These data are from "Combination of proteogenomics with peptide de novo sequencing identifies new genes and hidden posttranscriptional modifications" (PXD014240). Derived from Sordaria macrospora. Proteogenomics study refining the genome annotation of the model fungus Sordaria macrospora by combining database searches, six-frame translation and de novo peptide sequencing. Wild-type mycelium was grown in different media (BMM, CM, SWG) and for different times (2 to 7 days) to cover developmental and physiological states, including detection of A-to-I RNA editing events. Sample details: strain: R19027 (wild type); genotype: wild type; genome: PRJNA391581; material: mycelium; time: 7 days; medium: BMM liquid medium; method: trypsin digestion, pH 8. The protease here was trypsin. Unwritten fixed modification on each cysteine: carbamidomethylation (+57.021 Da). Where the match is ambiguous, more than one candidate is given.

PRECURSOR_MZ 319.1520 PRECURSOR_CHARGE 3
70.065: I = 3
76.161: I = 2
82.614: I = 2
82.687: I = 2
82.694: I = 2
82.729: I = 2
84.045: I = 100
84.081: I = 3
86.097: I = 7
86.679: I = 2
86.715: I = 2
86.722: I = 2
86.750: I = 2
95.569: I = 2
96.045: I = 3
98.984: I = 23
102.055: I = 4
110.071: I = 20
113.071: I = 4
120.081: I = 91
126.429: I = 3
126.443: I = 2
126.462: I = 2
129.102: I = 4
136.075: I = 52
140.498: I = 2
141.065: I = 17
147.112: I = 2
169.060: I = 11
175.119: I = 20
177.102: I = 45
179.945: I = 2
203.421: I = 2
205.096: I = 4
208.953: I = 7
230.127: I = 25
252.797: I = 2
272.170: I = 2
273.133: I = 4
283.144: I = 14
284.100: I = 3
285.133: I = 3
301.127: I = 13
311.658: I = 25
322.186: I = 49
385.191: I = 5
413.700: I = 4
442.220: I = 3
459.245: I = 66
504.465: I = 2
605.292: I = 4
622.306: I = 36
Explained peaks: y1 +R at 175.119 | y2 +F at 322.186 | y3 +H at 459.245 | y3 2+ at 230.127 | y4 +Y at 622.306 | y4 2+ at 311.658 | y5 2+ +F at 385.191 | y6 2+ +G at 413.700 | y3-NH3 at 442.220 | b2-H2O at 169.060 | a1 at 102.055 | internal GF-CO at 177.102 | internal GF at 205.096 | internal YH-CO at 273.133 | internal HF at 285.133 | internal YH at 301.127 | imm. E-H2O at 84.045 | imm. H at 110.071 | imm. F at 120.081 | imm. Y at 136.075
Ranked matches:
1) EGFYHFR [firm, 99%]
Monoisotopic mass: 954.4348 Da | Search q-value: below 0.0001 | Source protein: Isocitrate lyase (SMACR_05989, A0A8S8ZY88) | Protein positions: 314-320 | Measured neutral mass: 954.434 Da